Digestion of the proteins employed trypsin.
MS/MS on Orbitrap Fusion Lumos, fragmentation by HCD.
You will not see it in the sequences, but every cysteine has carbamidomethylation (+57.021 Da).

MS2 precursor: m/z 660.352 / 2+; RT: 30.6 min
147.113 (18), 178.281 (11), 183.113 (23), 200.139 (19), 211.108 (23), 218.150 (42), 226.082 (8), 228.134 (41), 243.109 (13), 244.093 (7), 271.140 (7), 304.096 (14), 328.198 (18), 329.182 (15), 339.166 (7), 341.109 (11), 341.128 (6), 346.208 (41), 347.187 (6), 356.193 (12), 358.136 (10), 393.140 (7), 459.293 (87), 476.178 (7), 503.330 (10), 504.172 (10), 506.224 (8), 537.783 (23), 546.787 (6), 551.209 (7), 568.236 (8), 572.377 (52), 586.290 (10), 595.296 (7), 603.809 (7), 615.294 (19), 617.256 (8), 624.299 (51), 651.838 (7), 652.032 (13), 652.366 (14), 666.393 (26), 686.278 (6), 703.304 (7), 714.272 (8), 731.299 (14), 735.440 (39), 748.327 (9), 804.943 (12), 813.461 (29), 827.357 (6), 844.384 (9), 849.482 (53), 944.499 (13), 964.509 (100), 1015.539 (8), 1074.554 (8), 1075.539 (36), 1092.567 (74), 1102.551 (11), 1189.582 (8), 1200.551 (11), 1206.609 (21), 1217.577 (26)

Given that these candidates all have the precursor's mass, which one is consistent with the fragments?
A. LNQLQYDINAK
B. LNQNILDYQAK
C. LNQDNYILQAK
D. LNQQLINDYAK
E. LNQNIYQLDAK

Answer: C

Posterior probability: 99%
Peak labels: y1 = 147.11 | a2 = 200.14 | b2-NH3 = 211.11 | y2 = 218.15 | b2 = 228.13 | internal-NQ = 243.11 | internal-QD = 244.09 | a3 = 328.20 | y3-NH3 = 329.18 | b3-NH3 = 339.17 | y3 = 346.21 | b3 = 356.19 | internal-NQD = 358.14 | internal-DNY = 393.14 | y4 = 459.29 | internal-DNYI = 506.22 | y9-H2O²⁺ = 537.78 | y9²⁺ = 546.79 | b5-NH3 = 568.24 | y5 = 572.38 | y10-NH3²⁺ = 595.30 | y10²⁺ = 603.81 | p-NH3²⁺ = 651.84 | b6-NH3 = 731.30 | y6 = 735.44 | b6 = 748.33 | b7-NH3 = 844.38 | y7 = 849.48 | y8 = 964.51 | y9-H2O = 1074.55 | y9-NH3 = 1075.54 | y9 = 1092.57 | b9 = 1102.55 | y10-NH3 = 1189.58 | y10 = 1206.61